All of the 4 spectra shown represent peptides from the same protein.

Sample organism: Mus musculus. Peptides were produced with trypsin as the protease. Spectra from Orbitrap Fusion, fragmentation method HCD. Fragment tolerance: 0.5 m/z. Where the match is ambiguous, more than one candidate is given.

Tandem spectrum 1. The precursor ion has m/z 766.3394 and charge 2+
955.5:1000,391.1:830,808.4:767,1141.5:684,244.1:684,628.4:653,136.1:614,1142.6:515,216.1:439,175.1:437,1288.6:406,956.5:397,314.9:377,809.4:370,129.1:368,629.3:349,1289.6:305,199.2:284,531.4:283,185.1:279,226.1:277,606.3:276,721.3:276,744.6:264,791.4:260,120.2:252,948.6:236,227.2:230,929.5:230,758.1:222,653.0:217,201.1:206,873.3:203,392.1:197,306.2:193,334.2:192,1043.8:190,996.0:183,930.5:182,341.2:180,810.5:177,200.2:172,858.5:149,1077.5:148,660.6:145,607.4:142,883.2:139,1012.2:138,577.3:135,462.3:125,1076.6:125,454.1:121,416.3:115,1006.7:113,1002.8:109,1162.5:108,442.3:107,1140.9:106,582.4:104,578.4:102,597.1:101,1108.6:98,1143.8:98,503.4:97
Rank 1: NEFWFSDGSLSDK (prob. 0.99)
Ion assignments:
955.5  y9
391.1  b3
808.4  y8
1141.5  y10
244.1  b2
1142.6  y10 13C
216.1  a2
1288.6  y11
956.5  y9 13C
809.4  y8 13C
129.1  y1-H2O
1289.6  y11 13C
226.1  b2-H2O
606.3  y6
721.3  y7
791.4  y8-NH3
120.2  immonium F
392.1  b3 13C
607.4  y6 13C
577.3  b4
462.3  y4

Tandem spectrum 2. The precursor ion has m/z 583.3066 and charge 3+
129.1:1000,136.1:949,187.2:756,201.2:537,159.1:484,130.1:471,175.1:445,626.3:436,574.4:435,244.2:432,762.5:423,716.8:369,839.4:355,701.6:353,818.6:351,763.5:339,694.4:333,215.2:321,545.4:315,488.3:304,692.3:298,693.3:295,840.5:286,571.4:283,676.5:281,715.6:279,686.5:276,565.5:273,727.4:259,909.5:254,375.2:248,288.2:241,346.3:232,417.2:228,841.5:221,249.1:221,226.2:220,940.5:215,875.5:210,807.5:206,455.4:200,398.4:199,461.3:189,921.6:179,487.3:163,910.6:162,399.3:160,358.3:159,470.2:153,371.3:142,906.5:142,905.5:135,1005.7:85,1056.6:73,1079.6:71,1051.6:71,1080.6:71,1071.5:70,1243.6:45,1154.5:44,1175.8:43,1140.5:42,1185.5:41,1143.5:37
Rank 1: KFTEWFFSTIDKKA (prob. 0.99)
Ion assignments:
159.1  immonium W
574.4  y5
762.5  y7
839.4  b6
488.3  b4-H2O
692.3  b5
686.5  y11++
909.5  y8
346.3  y3
455.4  y8++
461.3  y4
910.6  y8 13C
1056.6  y9

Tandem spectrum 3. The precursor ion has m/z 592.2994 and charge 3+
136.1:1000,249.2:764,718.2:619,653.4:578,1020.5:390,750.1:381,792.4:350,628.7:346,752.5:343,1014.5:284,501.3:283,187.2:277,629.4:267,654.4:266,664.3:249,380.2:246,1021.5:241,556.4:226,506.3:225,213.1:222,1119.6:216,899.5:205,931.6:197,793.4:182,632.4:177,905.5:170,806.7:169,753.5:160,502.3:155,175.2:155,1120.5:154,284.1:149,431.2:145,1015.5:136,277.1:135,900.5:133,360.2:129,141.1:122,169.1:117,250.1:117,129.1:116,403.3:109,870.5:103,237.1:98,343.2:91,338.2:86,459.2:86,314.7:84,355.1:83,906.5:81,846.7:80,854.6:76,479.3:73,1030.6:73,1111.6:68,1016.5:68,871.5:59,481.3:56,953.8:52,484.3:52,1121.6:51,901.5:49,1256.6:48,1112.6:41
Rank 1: YIIEHVDLGAYYYR (prob. 0.99)
Ion assignments:
136.1  immonium Y
249.2  a2
1020.5  y8
750.1  y12++
792.4  y6
628.7  y10++
501.3  y3
664.3  y4
1021.5  y8 13C
556.4  b10++
1119.6  y9
793.4  y6 13C
905.5  y7
806.7  y13++
175.2  y1
1120.5  y9 13C
277.1  b2
870.5  b7
338.2  y2
906.5  y7 13C
1111.6  b10
871.5  b7 13C
484.3  y3-NH3
1112.6  b10 13C

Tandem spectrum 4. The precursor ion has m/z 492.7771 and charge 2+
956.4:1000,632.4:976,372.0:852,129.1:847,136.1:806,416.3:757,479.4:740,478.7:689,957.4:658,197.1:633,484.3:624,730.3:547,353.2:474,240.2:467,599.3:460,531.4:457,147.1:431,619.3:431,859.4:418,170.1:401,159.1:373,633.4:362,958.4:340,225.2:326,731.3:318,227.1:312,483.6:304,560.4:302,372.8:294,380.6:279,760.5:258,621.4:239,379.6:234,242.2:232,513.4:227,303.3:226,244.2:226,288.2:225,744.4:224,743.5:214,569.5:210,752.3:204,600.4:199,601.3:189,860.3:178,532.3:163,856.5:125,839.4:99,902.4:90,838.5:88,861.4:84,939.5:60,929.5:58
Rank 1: (-17.03)-QLQTDLRK (prob. 0.99)
Ion assignments:
632.4  y5
129.1  y1-H2O
416.3  y3
197.1  a2
353.2  b3
531.4  y4
147.1  y1
633.4  y5 13C
225.2  b2
483.6  precursor-H2O++
760.5  y6
513.4  y4-H2O
303.3  y2
743.5  y6-NH3
532.3  y4 13C
856.5  y7-NH3
838.5  b7

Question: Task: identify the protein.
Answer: Signal-induced proliferation-associated 1-like protein 2 (Sipa1l2, Q80TE4).